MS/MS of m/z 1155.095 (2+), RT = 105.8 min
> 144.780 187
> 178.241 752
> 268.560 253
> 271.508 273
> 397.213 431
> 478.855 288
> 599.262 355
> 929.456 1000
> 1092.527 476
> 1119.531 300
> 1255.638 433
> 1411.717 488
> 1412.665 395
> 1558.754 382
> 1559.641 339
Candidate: GPIELLQFGVYYPNGESNALK
Posterior probability: 60%
Neutral mass: 2308.175 Da
Peak identities: b4 (397.21); y9 (929.46); y10 (1092.53); y14 (1558.75)

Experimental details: Conditions of this sample: organism: Saccharomyces cerevisiae. Proteins were proteolysed with trypsin. Fragmentation used: HCD.